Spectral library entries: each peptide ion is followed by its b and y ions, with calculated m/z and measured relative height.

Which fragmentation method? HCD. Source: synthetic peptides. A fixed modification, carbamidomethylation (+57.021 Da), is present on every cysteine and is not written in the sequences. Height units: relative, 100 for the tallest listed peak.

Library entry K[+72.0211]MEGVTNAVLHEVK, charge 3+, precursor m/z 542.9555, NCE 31
147.113,"62.2" "y1"
246.181,"32.6" "y2"
256.645,"9.6" "y4^2"
259.618,"3.1" "b4^2"
309.152,"6.9" "b5^2"
313.187,"11.6" "y5^2"
332.164,"39.0" "b2"
359.676,"7.1" "b6^2"
362.721,"6.3" "y6^2"
375.224,"17.2" "y3"
398.240,"20.0" "y7^2"
416.697,"6.1" "b7^2"
452.216,"17.8" "b8^2"
455.261,"1.5" "y8^2"
461.206,"22.8" "b3"
505.785,"30.3" "y9^2"
512.283,"63.4" "y4"
518.228,"23.3" "b4"
555.319,"6.1" "y10^2"
583.830,"14.9" "y11^2"
617.296,"30.6" "b5"
625.367,"100.0" "y5"
626.821,"1.4" "b11^2"
648.351,"18.1" "y12^2"
691.343,"20.4" "b12^2"
713.872,"13.9" "y13^2"
718.344,"8.0" "b6"
724.435,"30.9" "y6"
795.472,"27.1" "y7"
832.387,"6.9" "b7"
903.424,"16.7" "b8"
909.515,"26.5" "y8"
1010.563,"9.5" "y9"
1109.631,"0.4" "y10"
1166.653,"5.4" "y11"

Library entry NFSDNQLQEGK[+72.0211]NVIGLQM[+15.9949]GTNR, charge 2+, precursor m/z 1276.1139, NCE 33
175.119,"26.5" "y1"
262.119,"18.6" "b2"
289.162,"9.3" "y2"
447.231,"33.0" "y4"
578.221,"12.8" "b5"
594.266,"23.7" "y5"
722.325,"31.8" "y6"
819.363,"17.4" "b7"
892.431,"100.0" "y8"
1005.515,"37.4" "y9"
1218.626,"33.9" "y11"
1475.763,"44.6" "y13"

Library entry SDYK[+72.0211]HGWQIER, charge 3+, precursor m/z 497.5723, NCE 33
175.119,"61.1" "y1"
203.066,"23.9" "b2"
304.162,"20.7" "y2"
417.246,"38.6" "y3"
463.236,"64.9" "y7^2"
545.304,"44.0" "y4"
563.294,"29.5" "y8^2"
594.278,"2.0" "b9^2"
644.825,"22.3" "y9^2"
702.339,"14.9" "y10^2"
731.383,"18.2" "y5"
760.326,"3.1" "b6"
788.405,"100.0" "y6"
925.464,"64.6" "y7"
946.405,"2.9" "b7"
1125.580,"5.5" "y8"

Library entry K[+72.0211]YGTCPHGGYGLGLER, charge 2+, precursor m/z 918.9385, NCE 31
175.119,"100.0" "y1"
304.162,"10.6" "y2"
364.187,"24.7" "b2"
417.246,"5.5" "y3"
421.208,"19.9" "b3"
474.267,"19.5" "y4"
515.724,"0.4" "b9^2"
522.256,"17.0" "b4"
529.773,"15.4" "y10^2"
578.299,"18.6" "y11^2"
587.351,"3.6" "y5"
644.373,"18.6" "y6"
682.309,"2.1" "b12^2"
767.361,"10.0" "b14^2"
779.339,"2.9" "b6"
807.436,"8.8" "y7"
864.457,"21.8" "y8"
921.479,"42.3" "y9"
973.420,"5.7" "b8"
1030.441,"6.3" "b9"
1058.538,"12.7" "y10"
1155.591,"65.6" "y11"
1315.621,"0.5" "y12"
1420.631,"1.9" "b13"
1473.690,"2.9" "y14"
1533.715,"5.9" "b14"
1662.758,"1.2" "b15"

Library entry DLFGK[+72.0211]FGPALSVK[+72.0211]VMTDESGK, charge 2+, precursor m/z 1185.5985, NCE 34
147.113,"24.9" "y1"
204.134,"22.5" "y2"
229.118,"95.5" "b2"
291.166,"68.9" "y3"
376.187,"56.6" "b3"
420.209,"26.2" "y4"
433.208,"38.1" "b4"
535.236,"39.1" "y5"
633.324,"50.0" "b5"
636.284,"75.4" "y6"
767.324,"100.0" "y7"
866.392,"74.7" "y8"
1066.509,"68.2" "y9"
1165.577,"22.6" "y10"
1252.609,"48.6" "y11"
1533.783,"17.4" "y14"
1590.804,"35.2" "y15"

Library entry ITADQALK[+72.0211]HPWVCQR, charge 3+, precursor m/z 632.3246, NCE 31
175.119,"80.6" "y1"
215.139,"100.0" "b2"
281.642,"2.7" "y4^2"
286.176,"4.4" "b3"
303.178,"7.6" "y2"
374.682,"2.0" "y5^2"
401.203,"10.1" "b4"
457.253,"0.3" "b8^2"
529.262,"1.3" "b5"
591.795,"8.1" "y8^2"
713.383,"0.6" "b7"
796.898,"6.4" "b13^2"
805.399,"2.1" "y12^2"
845.409,"3.2" "y6"
860.927,"16.2" "b14^2"
913.499,"2.8" "b8"
1333.690,"0.3" "b11"

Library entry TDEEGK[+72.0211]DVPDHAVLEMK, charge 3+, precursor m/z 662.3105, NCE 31
147.113,"29.9" "y1"
217.082,"100.0" "b2"
278.153,"46.9" "y2"
346.124,"22.2" "b3"
407.196,"7.1" "y3"
414.226,"15.2" "y7^2"
471.739,"4.6" "y8^2"
475.167,"8.6" "b4"
520.266,"66.3" "y9^2"
569.800,"13.3" "y10^2"
619.348,"8.1" "y5"
627.313,"6.3" "y11^2"
690.385,"10.9" "y6"
727.371,"8.8" "y12^2"
732.305,"4.0" "b6"
733.326,"0.9" "b13^2"
755.882,"27.7" "y13^2"
820.403,"11.9" "y14^2"
827.444,"14.6" "y7"
847.332,"1.5" "b7"
884.925,"9.4" "y15^2"
942.471,"8.5" "y8"
946.400,"0.2" "b8"
1039.524,"63.4" "y9"
1138.593,"14.1" "y10"
1253.620,"10.7" "y11"
1453.736,"0.7" "y12"
1510.757,"0.4" "y13"

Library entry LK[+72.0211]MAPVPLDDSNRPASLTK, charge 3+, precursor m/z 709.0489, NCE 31
147.113,"8.6" "y1"
248.160,"7.7" "y2"
314.207,"70.6" "b2"
361.245,"3.6" "y3"
445.248,"17.4" "b3"
448.277,"0.4" "y4"
516.285,"5.2" "b4"
544.788,"4.5" "y10^2"
602.302,"3.1" "y11^2"
613.338,"1.2" "b5"
616.366,"1.7" "y6"
658.844,"0.5" "y12^2"
707.370,"100.0" "y13^2"
756.904,"2.5" "y14^2"
805.431,"38.2" "y15^2"
809.459,"0.5" "b7"
839.435,"1.0" "b15^2"
840.949,"26.3" "y16^2"
906.470,"21.3" "y17^2"
973.543,"3.3" "y9"
1006.528,"1.0" "y18^2"
1088.569,"5.3" "y10"
1203.596,"3.8" "y11"
1413.733,"32.4" "y13"
1512.802,"0.2" "y14"